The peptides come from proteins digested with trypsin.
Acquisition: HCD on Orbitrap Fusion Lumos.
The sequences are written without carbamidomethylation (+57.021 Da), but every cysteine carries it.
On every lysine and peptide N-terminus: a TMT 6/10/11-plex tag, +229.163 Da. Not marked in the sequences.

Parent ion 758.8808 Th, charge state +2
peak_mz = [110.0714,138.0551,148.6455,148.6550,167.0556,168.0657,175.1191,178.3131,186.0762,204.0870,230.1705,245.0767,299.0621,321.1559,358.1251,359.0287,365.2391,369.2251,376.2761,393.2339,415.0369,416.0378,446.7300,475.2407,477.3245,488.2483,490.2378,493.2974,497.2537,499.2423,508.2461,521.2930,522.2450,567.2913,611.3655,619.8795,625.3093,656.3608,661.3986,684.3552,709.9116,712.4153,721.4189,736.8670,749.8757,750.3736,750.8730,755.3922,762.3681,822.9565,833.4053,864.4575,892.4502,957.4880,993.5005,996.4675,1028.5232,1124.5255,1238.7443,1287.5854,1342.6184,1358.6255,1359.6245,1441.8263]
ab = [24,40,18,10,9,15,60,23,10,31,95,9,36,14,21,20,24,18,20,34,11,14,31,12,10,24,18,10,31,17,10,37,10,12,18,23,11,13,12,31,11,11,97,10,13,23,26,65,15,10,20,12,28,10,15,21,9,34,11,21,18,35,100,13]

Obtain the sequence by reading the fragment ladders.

The neutral mass of the precursor (m/z 758.8808, 2+) is 1515.747 Da.

y ions, from the C-terminus, starting at water plus a proton (19.018):
y1 175.1191: +156.1013 = R
y(n) 625.3093: +450.1902 = a gap, left open
y(n) 762.3681: +137.0588 = H
y(n) 833.4053: +71.0372 = A
y(n) 996.4675: +163.0622 = Y
y(n) 1124.5255: +128.0580 = Q
Last y ion to whole peptide (MH+): 392.23 = Y with the terminal +229.16

b series, N-terminal residue first, counted from a proton (1.007):
b1 393.2339: +392.2266 = Y with the terminal +229.16
b2 521.2930: +128.0591 = Q
b3 684.3552: +163.0622 = Y
b4 755.3922: +71.0370 = A
b5 892.4502: +137.0580 = H
b6 993.5005: +101.0503 = T
Interval from the last b ion to the full peptide (MH+ less H2O): 505.24 = a gap, left open

Joining the ladders at b 993.5005 and y 175.1191: 349.14 = a gap (could be W + Y, in either order)

These singly charged ions give only part of the sequence: YQYAHT<349.14>R.

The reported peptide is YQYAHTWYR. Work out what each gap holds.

349.14 Da is WY, whose residues add up to 349.143.
Whole peptide: calculated 1515.746 Da, measured 1515.747.

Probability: 99%
Ion assignments: 175.1191 (y(1)), 625.3093 (y(4)), 762.3681 (y(5)), 833.4053 (y(6)), 996.4675 (y(7)), 1124.5255 (y(8)), 393.2339 (b(1)), 521.2930 (b(2)), 684.3552 (b(3)), 755.3922 (b(4)), 892.4502 (b(5)), 446.7300 (b(5)++), 993.5005 (b(6)), 497.2537 (b(6)++), 321.1559 (y(2)-NH3), 488.2483 (b(6)-H2O++), 365.2391 (a(1)), 493.2974 (a(2)), 656.3608 (a(3)), 864.4575 (a(5)), 749.8757 (parent-H2O++), 750.3736 (parent-NH3++), 110.0714 (imm(H)), 230.1705 (tag ion), 750.8730 (parent-NH3++ M+1)